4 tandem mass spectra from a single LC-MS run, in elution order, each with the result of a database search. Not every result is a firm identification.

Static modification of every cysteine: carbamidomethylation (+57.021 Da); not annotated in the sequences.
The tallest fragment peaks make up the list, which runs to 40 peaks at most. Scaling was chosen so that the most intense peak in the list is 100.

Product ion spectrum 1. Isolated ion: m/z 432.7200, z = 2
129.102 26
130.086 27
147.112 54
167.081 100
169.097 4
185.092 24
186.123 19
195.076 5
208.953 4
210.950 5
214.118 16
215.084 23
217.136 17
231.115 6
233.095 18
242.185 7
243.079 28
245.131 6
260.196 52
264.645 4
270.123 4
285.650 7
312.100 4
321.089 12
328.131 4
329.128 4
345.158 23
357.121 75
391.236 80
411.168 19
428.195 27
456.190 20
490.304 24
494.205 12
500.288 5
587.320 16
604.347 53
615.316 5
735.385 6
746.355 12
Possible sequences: {"EMNVMLK": "99%"}
Modified residues: none | Precursor error: +1.1 ppm
Fragment annotation:
147.11,y1 +K
260.20,y2 +L
391.24,y3 +M
490.30,y4 +V
604.35,y5 +N
735.39,y6 +M
129.10,y1-H2O
130.09,y1-NH3
242.19,y2-H2O
587.32,y5-NH3
243.08,b2-H2O
357.12,b3-H2O
456.19,b4-H2O
233.10,a2
186.12,int. NV-CO
214.12,int. NV
217.14,int. ML-CO
231.12,int. VM
245.13,int. ML
345.16,int. MNV

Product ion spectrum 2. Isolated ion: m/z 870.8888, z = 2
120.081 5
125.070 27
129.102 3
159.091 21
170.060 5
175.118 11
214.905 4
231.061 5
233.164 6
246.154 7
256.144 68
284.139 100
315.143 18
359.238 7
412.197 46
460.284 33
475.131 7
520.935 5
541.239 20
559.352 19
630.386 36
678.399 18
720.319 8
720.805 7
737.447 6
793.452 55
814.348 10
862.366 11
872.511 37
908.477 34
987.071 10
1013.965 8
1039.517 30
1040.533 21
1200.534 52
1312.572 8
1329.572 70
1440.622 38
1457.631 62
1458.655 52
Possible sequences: {"PWQECMDYAVTLAR as its M+1 isotope": "55%", "PWQ(deam)ECMDYAVTLAR": "35%"}
Fragment annotation, taking the likeliest candidate:
175.12,y1 +R
246.15,y2 +A
359.24,y3 +L
460.28,y4 +T
559.35,y5 +V
630.39,y6 +A
793.45,y7 +Y
908.48,y8 +D
1039.52,y9 +M
284.14,b2 +PW
412.20,b3 +Q
541.24,b4 +E
720.32,y12-NH3^2+
256.14,a2
315.14,int. WQ
159.09,imm(W)

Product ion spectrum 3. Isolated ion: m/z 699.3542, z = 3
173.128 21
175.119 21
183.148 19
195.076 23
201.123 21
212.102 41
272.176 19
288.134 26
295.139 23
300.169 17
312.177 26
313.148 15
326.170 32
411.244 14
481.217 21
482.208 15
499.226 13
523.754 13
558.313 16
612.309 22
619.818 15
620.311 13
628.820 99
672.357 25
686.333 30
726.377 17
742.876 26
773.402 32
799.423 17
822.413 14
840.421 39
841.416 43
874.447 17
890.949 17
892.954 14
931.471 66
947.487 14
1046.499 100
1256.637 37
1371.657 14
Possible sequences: {"NPTWIIDPIDGTTNFVHR": "98%"}
Modified residues: none | Precursor error: -3.8 ppm
Fragment annotation:
175.12,y1 +R
312.18,y2 +H
411.24,y3 +V
558.31,y4 +F
672.36,y5 +N
773.40,y6 +T
874.45,y7 +T
931.47,y8 +G
1046.50,y9 +D
523.75,y9^2+
1256.64,y11 +PI
628.82,y11^2+
1371.66,y12 +D
686.33,y12^2+
742.88,y13^2+ +I
799.42,y14^2+ +I
212.10,b2 +NP
313.15,b3 +T
499.23,b4 +W
612.31,b5 +I
840.42,b7 +ID
619.82,y11-H2O^2+
620.31,y11-NH3^2+
195.08,b2-NH3
295.14,b3-H2O
481.22,b4-H2O
822.41,b7-H2O
272.18,int. WI-CO
288.13,int. TW
300.17,int. WI
326.17,int. IDP
726.38,int. PTWIID

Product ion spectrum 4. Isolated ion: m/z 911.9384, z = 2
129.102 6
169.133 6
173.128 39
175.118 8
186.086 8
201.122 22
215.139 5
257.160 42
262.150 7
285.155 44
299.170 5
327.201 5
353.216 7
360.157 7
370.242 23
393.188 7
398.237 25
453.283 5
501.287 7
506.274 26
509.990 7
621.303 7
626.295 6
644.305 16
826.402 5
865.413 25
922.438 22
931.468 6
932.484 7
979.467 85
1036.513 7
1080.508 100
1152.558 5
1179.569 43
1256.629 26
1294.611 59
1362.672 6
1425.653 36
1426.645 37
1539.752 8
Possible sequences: {"AGGVLMDVTGGPFDLMSR": "99%"}
Modified residues: none | Precursor error: -7.2 ppm
Fragment annotation:
175.12,y1 +R
262.15,y2 +S
393.19,y3 +M
506.27,y4 +L
621.30,y5 +D
865.41,y7 +PF
922.44,y8 +G
979.47,y9 +G
1080.51,y10 +T
1179.57,y11 +V
1294.61,y12 +D
1425.65,y13 +M
186.09,b3 +AGG
285.16,b4 +V
398.24,b5 +L
644.31,b7 +MD
626.30,b7-H2O
826.40,b9-H2O
257.16,a4
370.24,a5
173.13,int. VT-CO
201.12,int. VT
327.20,int. GGVL
360.16,int. LMD
1426.65,y13 isotope

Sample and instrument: In terms of species, the sample is from Homo sapiens. Fragmentation | HCD.